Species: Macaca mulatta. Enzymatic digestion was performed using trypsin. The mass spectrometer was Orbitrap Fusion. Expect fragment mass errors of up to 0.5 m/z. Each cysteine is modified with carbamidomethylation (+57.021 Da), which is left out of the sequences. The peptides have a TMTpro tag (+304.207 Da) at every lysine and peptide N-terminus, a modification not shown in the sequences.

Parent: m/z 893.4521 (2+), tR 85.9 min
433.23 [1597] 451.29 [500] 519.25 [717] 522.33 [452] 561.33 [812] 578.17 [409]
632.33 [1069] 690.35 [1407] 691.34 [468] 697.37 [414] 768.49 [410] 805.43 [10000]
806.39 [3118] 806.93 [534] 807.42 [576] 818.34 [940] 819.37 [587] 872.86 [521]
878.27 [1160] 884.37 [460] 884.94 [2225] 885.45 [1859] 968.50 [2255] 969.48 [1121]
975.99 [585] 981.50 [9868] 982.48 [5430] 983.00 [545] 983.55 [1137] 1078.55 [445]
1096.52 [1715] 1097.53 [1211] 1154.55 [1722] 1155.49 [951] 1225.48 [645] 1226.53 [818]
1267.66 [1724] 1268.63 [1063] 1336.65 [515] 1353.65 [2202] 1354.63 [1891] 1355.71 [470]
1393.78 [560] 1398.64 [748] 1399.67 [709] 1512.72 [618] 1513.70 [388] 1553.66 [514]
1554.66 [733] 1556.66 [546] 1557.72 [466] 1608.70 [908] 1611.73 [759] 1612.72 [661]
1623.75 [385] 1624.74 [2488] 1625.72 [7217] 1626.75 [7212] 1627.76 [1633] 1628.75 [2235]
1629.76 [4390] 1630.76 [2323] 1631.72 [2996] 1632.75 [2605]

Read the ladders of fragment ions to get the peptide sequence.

The precursor at m/z 893.4521 with charge 2+ has a neutral mass of 1784.890 Da.

y series from the C-terminal end, starting value H2O + H+ (19.018):
y? 519.25: +500.23 = a gap, not read here
y? 632.33: +113.08 = L/I
y? 818.34: +186.01 = W
y? 981.50: +163.16 = Y
y? 1096.52: +115.02 = D
y? 1225.48: +128.96 = E
y? 1353.65: +128.17 = Q
The last y ion falls 432.25 short of MH+, which corresponds to Q with the terminal +304.21

b series, N-terminal end first, starting from the mass of a proton (1.007):
b1 433.23: +432.22 = Q with the terminal +304.21
b2 561.33: +128.10 = Q
b3 690.35: +129.02 = E
b4 805.43: +115.08 = D
b5 968.50: +163.07 = Y
b6 1154.55: +186.05 = W
b7 1267.66: +113.11 = L/I
b8 1398.64: +130.98 = M
b9 1512.72: +114.08 = N
b10 1611.73: +99.01 = V
Beyond the last b ion, up to the whole peptide (MH+, less water): 156.16 = R

With a calculated mass of 1784.884 Da, QQEDYWLMNVR is the matched peptide. The ladders do not distinguish L from I.

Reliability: high, 99%
Fragment annotation: 519.25 [y4] | 632.33 [y5] | 818.34 [y6] | 981.50 [y7] | 1096.52 [y8] | 1225.48 [y9] | 1353.65 [y10] | 433.23 [b1] | 561.33 [b2] | 690.35 [b3] | 805.43 [b4] | 968.50 [b5] | 1154.55 [b6] | 1267.66 [b7] | 1398.64 [b8] | 1512.72 [b9] | 1611.73 [b10] | 1078.55 [y8-H2O] | 1336.65 [y10-NH3] | 884.37 [parent-H2O^2] | 691.34 [b3 isotope] | 806.39 [b4 isotope] | 819.37 [y6 isotope] | 969.48 [b5 isotope] | 982.48 [y7 isotope] | 1097.53 [y8 isotope] | 1155.49 [b6 isotope] | 1268.63 [b7 isotope] | 1354.63 [y10 isotope] | 1399.67 [b8 isotope] | 1513.70 [b9 isotope] | 1612.72 [b10 isotope]